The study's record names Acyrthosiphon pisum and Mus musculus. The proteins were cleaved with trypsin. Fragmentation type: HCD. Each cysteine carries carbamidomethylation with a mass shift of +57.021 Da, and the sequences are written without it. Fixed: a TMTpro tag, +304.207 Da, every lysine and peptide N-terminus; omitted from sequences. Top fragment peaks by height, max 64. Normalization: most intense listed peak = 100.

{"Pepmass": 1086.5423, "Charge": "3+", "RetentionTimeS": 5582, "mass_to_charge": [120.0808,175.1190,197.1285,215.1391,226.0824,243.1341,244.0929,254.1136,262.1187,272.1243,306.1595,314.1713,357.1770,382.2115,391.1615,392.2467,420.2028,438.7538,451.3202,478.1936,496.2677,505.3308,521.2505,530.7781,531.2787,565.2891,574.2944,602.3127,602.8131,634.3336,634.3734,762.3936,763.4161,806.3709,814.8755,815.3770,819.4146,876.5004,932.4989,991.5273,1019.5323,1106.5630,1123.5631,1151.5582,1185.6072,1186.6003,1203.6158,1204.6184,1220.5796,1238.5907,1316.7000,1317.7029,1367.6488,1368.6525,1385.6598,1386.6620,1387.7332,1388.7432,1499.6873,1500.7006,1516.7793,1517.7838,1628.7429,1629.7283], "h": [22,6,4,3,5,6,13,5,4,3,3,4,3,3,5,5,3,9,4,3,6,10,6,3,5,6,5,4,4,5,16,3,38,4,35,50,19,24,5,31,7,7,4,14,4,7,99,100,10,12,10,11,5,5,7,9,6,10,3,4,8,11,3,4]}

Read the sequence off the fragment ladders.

The 3+ precursor at m/z 1086.5423 corresponds to a neutral mass of 3256.605 Da.

The y ions, taken from the C-terminus, build up from water plus a proton (19.018):
y1 175.1190: +156.1012 = R
y2 306.1595: +131.0405 = M
y3 420.2028: +114.0433 = N
y4 521.2505: +101.0477 = T
y5 634.3336: +113.0831 = L/I
y6 762.3936: +128.0600 = Q
y7 819.4146: +57.0210 = G
y8 932.4989: +113.0843 = L/I
y9 1019.5323: +87.0334 = S
y10 1106.5630: +87.0307 = S
y11 1203.6158: +97.0528 = P
y12 1316.7000: +113.0842 = L/I
y13 1387.7332: +71.0332 = A
y14 1516.7793: +129.0461 = E
Remainder from the last y ion to MH+: 1740.83 = an unresolved gap

The b ladder begins at 1.007 (a proton) and is read from the N-terminus:
b1 392.2467: +391.2394 = S with the terminal +304.21
b2 505.3308: +113.0841 = L/I
b3 634.3734: +129.0426 = E
b4 763.4161: +129.0427 = E
b5 876.5004: +113.0843 = L/I
b6 991.5273: +115.0269 = D
b7 1151.5582: +160.0309 = C(+57.02)
b8 1238.5907: +87.0325 = S
b9 1385.6598: +147.0691 = F
b11 1628.7429: +243.0831 = a gap, perhaps D + Q, or E + N, or G + W

From b 1628.7429, y 1516.7793 and the neutral mass: 113.10 = L/I

These steps get as far as SLEELDCSF<gap 243.0831>LEALPSSLGQLTNMR, leaving the gaps open. Leu and Ile weigh the same, so both are written L.

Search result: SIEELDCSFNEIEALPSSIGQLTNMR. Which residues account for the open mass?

Gap 243.0831 -> NE (243.086)
The peptide's calculated mass is 3256.592 Da.

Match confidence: 99%
Peak labels: {"175.1190": "y1", "306.1595": "y2", "420.2028": "y3", "521.2505": "y4", "634.3336": "y5", "762.3936": "y6", "819.4146": "y7", "932.4989": "y8", "1019.5323": "y9", "1106.5630": "y10", "1203.6158": "y11", "602.3127": "y11^2+", "1316.7000": "y12", "1387.7332": "y13", "1516.7793": "y14", "392.2467": "b1", "505.3308": "b2", "634.3734": "b3", "763.4161": "b4", "876.5004": "b5", "991.5273": "b6", "1151.5582": "b7", "1238.5907": "b8", "1385.6598": "b9", "1628.7429": "b11", "1185.6072": "y11-H2O", "1220.5796": "b8-H2O", "1367.6488": "b9-H2O", "1123.5631": "a7", "197.1285": "internal LT-H2O", "215.1391": "internal LT", "226.0824": "internal NE-H2O", "243.1341": "internal IE", "244.0929": "internal NE", "254.1136": "internal PSS-H2O", "262.1187": "internal FN", "272.1243": "internal PSS", "314.1713": "internal IEA", "357.1770": "internal NEI", "391.1615": "internal FNE", "478.1936": "internal SFNE", "120.0808": "immonium F", "602.8131": "y11^2+ isotope", "1204.6184": "y11 isotope", "1317.7029": "y12 isotope", "1368.6525": "b9-H2O isotope", "1386.6620": "b9 isotope", "1388.7432": "y13 isotope", "1517.7838": "y14 isotope"}